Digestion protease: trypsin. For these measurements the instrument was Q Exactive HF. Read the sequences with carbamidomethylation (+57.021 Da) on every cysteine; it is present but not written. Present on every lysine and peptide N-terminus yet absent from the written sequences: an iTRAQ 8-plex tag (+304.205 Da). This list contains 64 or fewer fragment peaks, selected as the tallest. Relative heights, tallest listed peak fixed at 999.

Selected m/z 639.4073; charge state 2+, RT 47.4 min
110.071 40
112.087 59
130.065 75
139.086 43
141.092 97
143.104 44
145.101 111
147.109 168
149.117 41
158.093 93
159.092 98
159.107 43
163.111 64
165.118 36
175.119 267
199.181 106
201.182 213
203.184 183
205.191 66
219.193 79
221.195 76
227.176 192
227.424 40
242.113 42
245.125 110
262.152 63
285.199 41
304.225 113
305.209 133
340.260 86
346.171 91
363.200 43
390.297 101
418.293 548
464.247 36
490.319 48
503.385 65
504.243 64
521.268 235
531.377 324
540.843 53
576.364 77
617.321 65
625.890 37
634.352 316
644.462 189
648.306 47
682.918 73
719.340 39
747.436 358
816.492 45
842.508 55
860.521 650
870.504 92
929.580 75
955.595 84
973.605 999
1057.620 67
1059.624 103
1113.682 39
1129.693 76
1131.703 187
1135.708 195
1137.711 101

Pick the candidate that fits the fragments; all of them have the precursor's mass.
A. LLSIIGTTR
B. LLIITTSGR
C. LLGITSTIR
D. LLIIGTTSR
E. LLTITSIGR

Result: D, LLIIGTTSR.

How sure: 0.99
Annotated peaks:
  112.087 immonium R-17
  158.093 y1-17
  175.119 y1
  199.181 int(LI-28)
  227.176 int(LI)
  245.125 y2-17
  262.152 y2
  340.260 int(LII)
  346.171 y3-17
  363.200 y3
  390.297 a1
  418.293 b1
  464.247 y4
  503.385 a2
  504.243 y5-17
  521.268 y5
  531.377 b2
  617.321 y6-17
  634.352 y6
  644.462 b3
  747.436 y7
  842.508 y8-18
  860.521 y8